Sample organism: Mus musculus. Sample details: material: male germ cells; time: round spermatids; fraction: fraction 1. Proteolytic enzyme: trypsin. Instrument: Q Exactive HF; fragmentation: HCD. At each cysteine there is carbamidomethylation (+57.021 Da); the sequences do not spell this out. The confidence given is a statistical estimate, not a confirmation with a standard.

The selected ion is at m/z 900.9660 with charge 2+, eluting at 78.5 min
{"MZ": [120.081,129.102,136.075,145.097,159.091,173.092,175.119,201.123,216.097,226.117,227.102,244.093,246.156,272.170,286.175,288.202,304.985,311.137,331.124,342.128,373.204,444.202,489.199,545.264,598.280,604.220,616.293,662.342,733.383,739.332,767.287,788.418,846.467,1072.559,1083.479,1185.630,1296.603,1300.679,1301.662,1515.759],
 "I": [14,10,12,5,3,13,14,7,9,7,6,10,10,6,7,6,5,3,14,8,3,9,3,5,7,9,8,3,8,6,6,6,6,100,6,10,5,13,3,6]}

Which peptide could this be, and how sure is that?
{"TALSQDIPEIASEALSR": "99%"}

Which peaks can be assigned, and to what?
{"a2": 145.097, "b2": 173.092, "y1": 175.119, "internal LS": 201.123, "internal SQ": 216.097, "internal PE": 227.102, "internal QD": 244.093, "b3": 286.175, "internal SQD": 331.124, "b4": 373.204, "b6-H2O": 598.280, "b6": 616.293, "y6": 662.342, "y7": 733.383, "y8": 846.467, "y10": 1072.559, "y12": 1300.679, "y14": 1515.759}

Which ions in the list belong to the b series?
b2, b3, b4 and b6.

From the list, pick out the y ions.
y1, y6, y7, y8, y10, y12 and y14.

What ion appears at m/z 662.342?
At m/z 662.342 the ion is y6, which denotes the last 6 residues (SEALSR), charge 1+.